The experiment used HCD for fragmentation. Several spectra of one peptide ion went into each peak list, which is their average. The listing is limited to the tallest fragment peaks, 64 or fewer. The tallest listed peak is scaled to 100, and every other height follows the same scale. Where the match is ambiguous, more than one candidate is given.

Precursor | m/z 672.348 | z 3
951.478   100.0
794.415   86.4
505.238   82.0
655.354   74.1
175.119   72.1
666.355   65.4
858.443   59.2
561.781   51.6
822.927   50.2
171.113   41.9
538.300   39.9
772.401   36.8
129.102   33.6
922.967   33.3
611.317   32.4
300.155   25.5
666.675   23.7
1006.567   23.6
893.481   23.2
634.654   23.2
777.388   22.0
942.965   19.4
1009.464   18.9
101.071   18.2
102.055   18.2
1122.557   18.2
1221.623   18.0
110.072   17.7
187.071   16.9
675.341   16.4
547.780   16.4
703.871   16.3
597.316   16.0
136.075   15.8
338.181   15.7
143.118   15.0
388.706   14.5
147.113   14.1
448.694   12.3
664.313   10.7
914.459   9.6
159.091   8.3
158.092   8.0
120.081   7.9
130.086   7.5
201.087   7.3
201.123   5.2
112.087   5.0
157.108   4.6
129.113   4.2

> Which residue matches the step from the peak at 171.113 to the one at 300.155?
For a gap of 129.042, the match is glutamate (E), with residue mass 129.043.

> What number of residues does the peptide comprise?
The peptide has 17 residues.

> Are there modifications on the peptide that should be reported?
Modifications to report: none.

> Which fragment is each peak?
175.119: y(1) +R, 338.181: y(2) +Y, 538.300: y(4) +SL, 666.355: y(5) +Q, 794.415: y(6) +Q, 893.481: y(7) +V, 1006.567: y(8) +L, 703.871: y(11)++ +RED, 772.401: y(12)++ +H, 822.927: y(13)++ +T, 858.443: y(14)++ +A, 922.967: y(15)++ +E, 951.478: y(16)++ +G, 634.654: y(16)+++, 171.113: b(2) +LG, 300.155: b(3) +E, 1009.464: b(9), 505.238: b(9)++, 1122.557: b(10) +L, 561.781: b(10)++, 1221.623: b(11) +V, 611.317: b(11)++, 675.341: b(12)++ +Q, 157.108: y(1)-H2O, 158.092: y(1)-NH3, 777.388: y(6)-NH3, 388.706: y(6)-H2O++, 914.459: y(15)-NH3++, 942.965: y(16)-NH3++, 143.118: a(2), 666.675: parent-NH3+++, 187.071: internal-GE, 201.087: internal-EA, 201.123: internal-SL, 101.071: imm. Q, 102.055: imm. E, 110.072: imm. H, 112.087: imm. R-NH3, 129.113: imm. R, 136.075: imm. Y

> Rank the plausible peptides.
* LGEATHREDLVQQSLYR, high